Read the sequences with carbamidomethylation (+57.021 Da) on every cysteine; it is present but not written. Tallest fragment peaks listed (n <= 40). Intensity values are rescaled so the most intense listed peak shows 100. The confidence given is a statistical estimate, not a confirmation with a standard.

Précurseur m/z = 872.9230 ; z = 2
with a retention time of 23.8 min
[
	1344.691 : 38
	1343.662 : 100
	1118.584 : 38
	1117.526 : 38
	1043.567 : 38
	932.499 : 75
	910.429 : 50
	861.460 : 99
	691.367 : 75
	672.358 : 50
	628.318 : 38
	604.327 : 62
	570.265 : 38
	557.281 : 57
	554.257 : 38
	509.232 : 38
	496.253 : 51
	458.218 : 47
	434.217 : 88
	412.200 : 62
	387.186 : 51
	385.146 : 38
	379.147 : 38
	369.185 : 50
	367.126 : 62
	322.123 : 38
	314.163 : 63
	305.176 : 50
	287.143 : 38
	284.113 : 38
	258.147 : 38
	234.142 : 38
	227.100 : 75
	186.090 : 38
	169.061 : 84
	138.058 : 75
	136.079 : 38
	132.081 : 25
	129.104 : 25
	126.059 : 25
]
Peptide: GQESPEGQAAVSGLEASK
Posterior probability: 0.99
Modifications: none | Formula: C71H117N21O30 | Calculated monoisotopic mass: 1743.8275 Da | Precursor error: +2.2 ppm | Backbone bonds with an ion: 9 of 17 | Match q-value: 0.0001 | Organism: Oryctolagus cuniculus | Observed mass: 1743.831 Da | Order taken from the database: G1-Q2, E3-S4, P5-Q8, A10-V11, G13-L14, S17-K18
Marked peaks: 169.061 [b2-NH3+] | 186.090 [b2+] | 234.142 [y2+] | 305.176 [y3+] | 387.186 [int(SGLE)] | 434.217 [y4+] | 604.327 [y6+] | 691.367 [y7+] | 861.460 [y9+] | 932.499 [y10+] | 1343.662 [y14+]

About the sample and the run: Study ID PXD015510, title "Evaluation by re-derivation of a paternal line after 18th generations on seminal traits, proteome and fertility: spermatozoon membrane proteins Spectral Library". Organism: Oryctolagus cuniculus cuniculus. Protease used: trypsin. The peptides were measured on TripleTOF 5600.